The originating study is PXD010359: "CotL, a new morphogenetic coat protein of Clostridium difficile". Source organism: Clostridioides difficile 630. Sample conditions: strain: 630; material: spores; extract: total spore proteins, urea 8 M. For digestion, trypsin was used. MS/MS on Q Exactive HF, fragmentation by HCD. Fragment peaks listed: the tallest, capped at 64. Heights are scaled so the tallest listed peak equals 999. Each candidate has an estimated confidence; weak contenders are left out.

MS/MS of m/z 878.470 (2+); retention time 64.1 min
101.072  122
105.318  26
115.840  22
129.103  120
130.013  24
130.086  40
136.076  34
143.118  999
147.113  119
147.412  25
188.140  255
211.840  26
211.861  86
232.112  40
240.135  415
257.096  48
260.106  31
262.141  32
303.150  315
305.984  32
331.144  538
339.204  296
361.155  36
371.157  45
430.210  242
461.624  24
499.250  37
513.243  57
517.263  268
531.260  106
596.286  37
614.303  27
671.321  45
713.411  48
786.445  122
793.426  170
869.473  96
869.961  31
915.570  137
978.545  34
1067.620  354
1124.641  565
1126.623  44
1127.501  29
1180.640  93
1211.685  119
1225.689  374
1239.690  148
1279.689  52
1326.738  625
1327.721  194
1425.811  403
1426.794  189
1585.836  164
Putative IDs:
#1 (+57.02)-IC(+57.02)VTTGPAIRIPGTDK (0.80)
#2 none of these (0.20)
Peak identities: 129.103 y1-H2O; 130.086 y1-NH3; 143.118 a1; 147.113 y1; 232.112 internal-C(+57.02)V-CO; 260.106 internal-C(+57.02)V; 262.141 y2; 303.150 a2; 331.144 b2; 339.204 internal-GPAI; 361.155 internal-C(+57.02)VT; 371.157 internal-PGTD; 430.210 b3; 499.250 y5-H2O; 513.243 b4-H2O; 517.263 y5; 531.260 b4; 614.303 b5-H2O; 671.321 b6-H2O; 713.411 y14²⁺; 786.445 y7; 793.426 y15²⁺; 869.473 parent-H2O²⁺; 869.961 parent-NH3²⁺; 1067.620 y10; 1124.641 y11; 1225.689 y12; 1239.690 b11; 1326.738 y13; 1425.811 y14; 1585.836 y15